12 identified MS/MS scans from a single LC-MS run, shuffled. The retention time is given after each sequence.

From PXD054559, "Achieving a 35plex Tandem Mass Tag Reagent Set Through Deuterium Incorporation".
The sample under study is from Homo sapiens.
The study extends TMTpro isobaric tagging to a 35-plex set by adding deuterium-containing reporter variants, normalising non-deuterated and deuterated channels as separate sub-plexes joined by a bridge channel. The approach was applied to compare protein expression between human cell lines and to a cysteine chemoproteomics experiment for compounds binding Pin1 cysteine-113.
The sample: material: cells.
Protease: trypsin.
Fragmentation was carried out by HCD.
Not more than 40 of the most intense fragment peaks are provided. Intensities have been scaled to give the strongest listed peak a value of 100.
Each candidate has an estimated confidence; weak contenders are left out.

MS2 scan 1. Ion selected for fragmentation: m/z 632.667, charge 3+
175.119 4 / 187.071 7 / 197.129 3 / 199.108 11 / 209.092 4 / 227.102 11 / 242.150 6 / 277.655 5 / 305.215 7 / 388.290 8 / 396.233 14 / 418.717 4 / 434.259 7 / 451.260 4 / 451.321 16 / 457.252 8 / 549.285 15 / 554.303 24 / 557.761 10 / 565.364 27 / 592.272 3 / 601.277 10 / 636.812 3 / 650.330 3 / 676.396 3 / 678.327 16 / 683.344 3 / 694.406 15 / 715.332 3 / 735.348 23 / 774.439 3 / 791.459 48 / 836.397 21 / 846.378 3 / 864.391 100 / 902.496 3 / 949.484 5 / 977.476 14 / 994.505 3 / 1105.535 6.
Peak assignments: 864.391 is b5 | 791.459 is y4 | 565.364 is y2 | 735.348 is b4 | 836.397 is a5 | 678.327 is b3 | 451.321 is y1 | 549.285 is b2 | 694.406 is y3 | 977.476 is b6 | 396.233 is y4++ | 199.108 is PE-CO internal | 227.102 is PE internal | 305.215 is whole tag | 434.259 is b1 | 187.071 is EG internal | 1105.535 is b7 | 242.150 is IQ internal | 949.484 is a6 | 209.092 is PE-H2O internal | 451.260 is y5-H2O++ | 902.496 is y5-NH3 | 676.396 is y3-H2O | 846.378 is b5-H2O | 774.439 is y4-NH3 | 650.330 is a3
Proposed peptide: (+304.21)-EDEGEIQPENK(+304.21)
Probability correct: 0.99
RT: 25.5 min

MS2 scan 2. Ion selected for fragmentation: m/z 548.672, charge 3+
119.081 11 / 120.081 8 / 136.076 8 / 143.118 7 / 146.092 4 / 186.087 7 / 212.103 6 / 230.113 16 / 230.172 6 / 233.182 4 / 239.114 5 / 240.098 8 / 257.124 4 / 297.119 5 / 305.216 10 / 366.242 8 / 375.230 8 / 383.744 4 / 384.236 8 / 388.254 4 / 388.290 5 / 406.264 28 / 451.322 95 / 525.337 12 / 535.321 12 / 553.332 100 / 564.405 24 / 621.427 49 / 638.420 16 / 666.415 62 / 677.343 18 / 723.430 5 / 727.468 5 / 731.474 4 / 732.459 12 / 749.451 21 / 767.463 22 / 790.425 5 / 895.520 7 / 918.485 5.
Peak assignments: 553.332 is b2 | 451.322 is y1 | 666.415 is b3 | 621.427 is y3 | 406.264 is b1 | 564.405 is y2 | 767.463 is b4 | 749.451 is b4-H2O | 638.420 is a3 | 230.113 is TQ internal | 732.459 is y4-NH3 | 525.337 is a2 | 535.321 is b2-H2O | 305.216 is whole tag | 120.081 is imm(F) | 895.520 is b5 | 186.087 is QG internal | 212.103 is TQ-H2O internal | 731.474 is y4-H2O | 257.124 is QQ internal
Proposed peptide: (+304.21)-TFITQQGIK(+304.21)
Probability correct: 0.99
RT: 56.7 min

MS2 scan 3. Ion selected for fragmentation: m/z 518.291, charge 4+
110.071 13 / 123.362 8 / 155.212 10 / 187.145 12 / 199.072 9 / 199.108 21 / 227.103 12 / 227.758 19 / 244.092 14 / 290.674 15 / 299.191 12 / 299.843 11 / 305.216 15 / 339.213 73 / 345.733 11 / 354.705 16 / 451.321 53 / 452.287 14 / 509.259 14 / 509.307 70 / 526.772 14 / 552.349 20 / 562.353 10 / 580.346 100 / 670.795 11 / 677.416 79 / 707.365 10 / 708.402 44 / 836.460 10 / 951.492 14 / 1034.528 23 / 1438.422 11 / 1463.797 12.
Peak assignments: 580.346 is b3 | 677.416 is y3 | 339.213 is y3++ | 509.307 is b2 | 451.321 is y1 | 708.402 is b4 | 1034.528 is b7-H2O | 199.108 is PE-CO internal | 552.349 is a3 | 305.216 is whole tag | 244.092 is QD internal | 951.492 is b6 | 452.287 is b1 | 227.103 is PE internal | 562.353 is y2-H2O | 836.460 is b5
Proposed peptide: (+304.21)-FGAQQDTIEVPEK(+304.21)
Probability correct: 0.99
RT: 60.9 min

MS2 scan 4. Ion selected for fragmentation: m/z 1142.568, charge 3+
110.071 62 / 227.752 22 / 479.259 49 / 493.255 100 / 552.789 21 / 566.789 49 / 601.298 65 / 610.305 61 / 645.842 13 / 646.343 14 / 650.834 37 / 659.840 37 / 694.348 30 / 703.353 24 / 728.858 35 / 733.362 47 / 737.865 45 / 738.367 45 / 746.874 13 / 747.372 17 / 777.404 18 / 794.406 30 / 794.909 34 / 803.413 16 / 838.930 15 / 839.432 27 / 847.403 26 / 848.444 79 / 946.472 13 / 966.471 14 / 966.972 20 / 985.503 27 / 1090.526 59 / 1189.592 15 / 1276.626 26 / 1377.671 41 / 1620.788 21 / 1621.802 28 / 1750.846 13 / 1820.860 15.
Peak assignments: 493.255 is b7++ | 848.444 is b6 | 601.298 is b9-H2O++ | 110.071 is imm(H) | 610.305 is b9++ | 1090.526 is y10 | 566.789 is b8++ | 733.362 is y6 | 738.367 is b12-H2O++ 13C | 737.865 is b12-H2O++ | 1377.671 is y13 | 659.840 is b10++ | 650.834 is b10-H2O++ | 794.909 is b13-H2O++ 13C | 794.406 is b13-H2O++ | 694.348 is b11-H2O++ | 1621.802 is y16 13C | 839.432 is b14++ 13C | 985.503 is b7 | 847.403 is y7 | 1276.626 is y12 | 703.353 is b11++ | 1620.788 is y16 | 966.972 is b17-NH3++ | 777.404 is b5 | 747.372 is b12++ 13C | 803.413 is b13++ | 1820.860 is y18 | 838.930 is b14++ | 1189.592 is y11 | 966.471 is b17-H2O++ | 646.343 is b3-NH3 | 946.472 is y8 | 746.874 is b12++
Proposed peptide: (+304.21)-TEQGGAHFSVSSLAEGSVTSVGSVNPAENFR
Probability correct: 0.99
RT: 76.5 min

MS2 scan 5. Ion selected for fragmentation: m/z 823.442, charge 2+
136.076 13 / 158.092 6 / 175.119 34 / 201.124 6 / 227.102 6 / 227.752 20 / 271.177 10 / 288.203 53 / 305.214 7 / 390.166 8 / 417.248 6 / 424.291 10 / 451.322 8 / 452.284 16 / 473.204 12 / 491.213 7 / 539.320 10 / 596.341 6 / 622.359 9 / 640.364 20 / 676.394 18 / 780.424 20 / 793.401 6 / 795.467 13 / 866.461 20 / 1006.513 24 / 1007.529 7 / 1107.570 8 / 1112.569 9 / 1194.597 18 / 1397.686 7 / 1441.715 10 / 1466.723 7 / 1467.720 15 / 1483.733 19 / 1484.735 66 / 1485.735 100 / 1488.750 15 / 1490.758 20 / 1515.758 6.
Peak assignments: 288.203 is y2 | 175.119 is y1 | 1006.513 is y8 | 780.424 is y6 | 866.461 is b5 | 640.364 is b3 | 1194.597 is y10 | 452.284 is b1 | 136.076 is imm(Y) | 271.177 is y2-NH3 | 424.291 is a1 | 539.320 is b2 | 622.359 is b3-H2O | 1112.569 is b7-H2O | 1107.570 is y9 | 390.166 is PEY internal | 305.214 is whole tag | 491.213 is TPEY internal | 417.248 is y3 | 201.124 is TV internal | 227.102 is PE internal | 158.092 is y1-NH3
Proposed peptide: (+304.21)-FSTPEYTVELR
Probability correct: 0.99
RT: 63.6 min

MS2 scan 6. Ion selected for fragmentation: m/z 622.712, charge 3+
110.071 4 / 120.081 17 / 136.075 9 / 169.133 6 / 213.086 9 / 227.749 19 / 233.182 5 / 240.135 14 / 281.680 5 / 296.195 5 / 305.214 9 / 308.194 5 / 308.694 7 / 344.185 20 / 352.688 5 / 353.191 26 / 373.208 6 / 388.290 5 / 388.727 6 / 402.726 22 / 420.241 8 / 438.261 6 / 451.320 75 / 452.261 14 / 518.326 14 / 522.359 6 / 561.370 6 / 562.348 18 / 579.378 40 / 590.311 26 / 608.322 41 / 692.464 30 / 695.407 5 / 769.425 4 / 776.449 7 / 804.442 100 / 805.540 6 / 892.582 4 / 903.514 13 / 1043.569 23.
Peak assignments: 804.442 is b5 | 451.320 is y1 | 608.322 is b3 | 579.378 is y2 | 692.464 is y3 | 590.311 is b3-H2O | 1043.569 is b8-H2O | 562.348 is y2-NH3 | 903.514 is b6 | 305.214 is whole tag | 420.241 is b1 | 776.449 is a5 | 805.540 is y4 | 561.370 is y2-H2O | 296.195 is PVV internal | 281.680 is y2-NH3++ | 892.582 is y5
Proposed peptide: (+304.21)-DTSPVVASLLQK(+304.21)
Probability correct: 0.99
RT: 79.5 min

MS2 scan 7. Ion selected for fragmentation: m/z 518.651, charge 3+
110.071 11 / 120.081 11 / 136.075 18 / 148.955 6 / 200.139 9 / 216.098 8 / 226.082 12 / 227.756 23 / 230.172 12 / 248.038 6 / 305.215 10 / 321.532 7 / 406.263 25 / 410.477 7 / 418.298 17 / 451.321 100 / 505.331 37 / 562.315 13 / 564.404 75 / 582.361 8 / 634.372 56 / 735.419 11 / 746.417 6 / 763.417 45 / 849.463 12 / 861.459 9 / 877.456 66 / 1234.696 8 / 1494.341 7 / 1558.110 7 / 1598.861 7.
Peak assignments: 451.321 is y1 | 564.404 is y2 | 877.456 is b5 | 634.372 is b3 | 763.417 is b4 | 505.331 is b2 | 406.263 is b1 | 849.463 is a5 | 735.419 is a4 | 305.215 is whole tag
Proposed peptide: (+304.21)-TVEENILK(+304.21)
Probability correct: 0.99
RT: 53.3 min

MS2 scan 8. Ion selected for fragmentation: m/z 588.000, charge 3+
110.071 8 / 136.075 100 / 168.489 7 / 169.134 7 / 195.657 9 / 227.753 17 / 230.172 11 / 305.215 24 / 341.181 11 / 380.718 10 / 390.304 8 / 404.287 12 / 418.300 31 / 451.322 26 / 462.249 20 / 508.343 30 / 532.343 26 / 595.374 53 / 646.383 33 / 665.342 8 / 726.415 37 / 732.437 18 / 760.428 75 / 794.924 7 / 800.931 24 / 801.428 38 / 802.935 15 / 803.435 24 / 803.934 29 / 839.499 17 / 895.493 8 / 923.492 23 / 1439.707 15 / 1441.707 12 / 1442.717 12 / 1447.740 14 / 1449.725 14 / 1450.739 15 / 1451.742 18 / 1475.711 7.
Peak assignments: 136.075 is imm(Y) | 760.428 is b4 | 595.374 is y3 | 726.415 is y4 | 646.383 is b3 | 418.300 is b1 | 508.343 is y2 | 532.343 is b2 | 451.322 is y1 | 305.215 is whole tag | 923.492 is b5 | 732.437 is a4 | 839.499 is y5 | 895.493 is a5 | 390.304 is a1
Proposed peptide: (+304.21)-LNNNYLMSGK(+304.21)
Probability correct: 0.99
RT: 57.3 min

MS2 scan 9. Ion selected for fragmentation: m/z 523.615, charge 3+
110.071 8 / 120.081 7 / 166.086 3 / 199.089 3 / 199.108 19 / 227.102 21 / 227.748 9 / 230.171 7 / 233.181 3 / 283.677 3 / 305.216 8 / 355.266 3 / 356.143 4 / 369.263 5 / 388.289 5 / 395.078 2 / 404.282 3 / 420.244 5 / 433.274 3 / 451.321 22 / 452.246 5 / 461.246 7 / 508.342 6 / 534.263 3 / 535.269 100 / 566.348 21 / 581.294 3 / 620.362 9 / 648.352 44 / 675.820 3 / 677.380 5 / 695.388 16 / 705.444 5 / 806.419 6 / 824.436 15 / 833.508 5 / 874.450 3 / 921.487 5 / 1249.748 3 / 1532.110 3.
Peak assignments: 535.269 is b2 | 648.352 is b3 | 451.321 is y1 | 227.102 is PE internal | 566.348 is y2 | 199.108 is PE-CO internal | 695.388 is y3 | 824.436 is y4 | 620.362 is a3 | 305.216 is whole tag | 461.246 is y5++ | 806.419 is y4-H2O | 677.380 is y3-H2O | 452.246 is y5-H2O++ | 420.244 is b1 | 921.487 is y5 | 356.143 is PEE internal | 874.450 is b5 | 283.677 is y2++
Proposed peptide: (+304.21)-DDIPEEDK(+304.21)
Probability correct: 0.99
RT: 28.8 min

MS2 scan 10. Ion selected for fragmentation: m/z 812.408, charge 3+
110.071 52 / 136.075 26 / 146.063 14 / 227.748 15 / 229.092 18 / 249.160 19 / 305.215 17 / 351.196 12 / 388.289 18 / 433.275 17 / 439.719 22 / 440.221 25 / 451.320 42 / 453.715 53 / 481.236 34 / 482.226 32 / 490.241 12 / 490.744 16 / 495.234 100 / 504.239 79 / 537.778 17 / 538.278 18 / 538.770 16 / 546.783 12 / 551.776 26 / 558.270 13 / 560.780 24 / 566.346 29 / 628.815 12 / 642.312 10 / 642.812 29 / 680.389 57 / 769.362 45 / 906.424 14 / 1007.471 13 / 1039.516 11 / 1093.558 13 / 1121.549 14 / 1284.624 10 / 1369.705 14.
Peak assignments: 495.234 is b8-H2O++ | 504.239 is b8++ | 680.389 is y3 | 453.715 is b7++ | 110.071 is imm(H) | 769.362 is b6 | 451.320 is y1 | 566.346 is y2 | 551.776 is b9-H2O++ | 136.075 is imm(Y) | 560.780 is b9++ | 229.092 is NN internal | 305.215 is whole tag | 906.424 is b7 | 146.063 is a1 | 558.270 is b4 | 1007.471 is b8 | 1039.516 is y6 | 642.312 is b10++
Proposed peptide: (+42.01)-MDIRPNHTIYINNMNDK(+304.21)
Probability correct: 0.99
RT: 58.0 min

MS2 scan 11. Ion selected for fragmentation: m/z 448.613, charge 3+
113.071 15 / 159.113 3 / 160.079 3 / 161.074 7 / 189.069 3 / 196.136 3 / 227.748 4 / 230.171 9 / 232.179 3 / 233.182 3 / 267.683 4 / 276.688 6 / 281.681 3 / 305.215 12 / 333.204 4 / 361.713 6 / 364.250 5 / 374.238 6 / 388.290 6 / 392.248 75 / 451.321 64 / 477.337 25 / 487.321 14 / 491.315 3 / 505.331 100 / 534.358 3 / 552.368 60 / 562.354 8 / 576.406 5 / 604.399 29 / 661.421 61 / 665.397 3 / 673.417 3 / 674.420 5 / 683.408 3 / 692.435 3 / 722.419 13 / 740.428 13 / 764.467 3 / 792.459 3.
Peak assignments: 505.331 is b2 | 392.248 is b1 | 451.321 is y1 | 661.421 is b4 | 552.368 is y2 | 604.399 is b3 | 477.337 is a2 | 487.321 is b2-H2O | 740.428 is y4 | 722.419 is y4-H2O | 305.215 is whole tag | 161.074 is GM-CO internal | 276.688 is y2++ | 361.713 is y4-H2O++ | 576.406 is a3 | 364.250 is a1 | 267.683 is y2-H2O++ | 333.204 is y3-H2O++ | 792.459 is b5 | 534.358 is y2-H2O | 665.397 is y3-H2O | 189.069 is GM internal | 764.467 is a5 | 683.408 is y3
Proposed peptide: (+304.21)-SIVGMTK(+304.21)
Probability correct: 0.99
RT: 47.9 min

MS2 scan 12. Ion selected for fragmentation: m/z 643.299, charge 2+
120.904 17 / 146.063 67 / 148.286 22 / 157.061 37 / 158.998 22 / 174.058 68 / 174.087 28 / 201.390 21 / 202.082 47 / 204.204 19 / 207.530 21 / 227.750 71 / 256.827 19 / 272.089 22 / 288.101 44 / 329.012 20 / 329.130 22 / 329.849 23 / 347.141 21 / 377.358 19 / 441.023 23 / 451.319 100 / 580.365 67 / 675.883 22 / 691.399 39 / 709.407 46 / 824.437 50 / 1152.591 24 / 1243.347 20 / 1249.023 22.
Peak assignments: 451.319 is y1 | 174.058 is b1 | 146.063 is a1 | 580.365 is y2 | 824.437 is y4 | 202.082 is NS internal | 709.407 is y3 | 288.101 is b2 | 691.399 is y3-H2O | 174.087 is NS-CO internal | 347.141 is a3
Proposed peptide: (+42.01)-MNSSDEEK(+304.21)
Probability correct: 0.99
RT: 16.2 min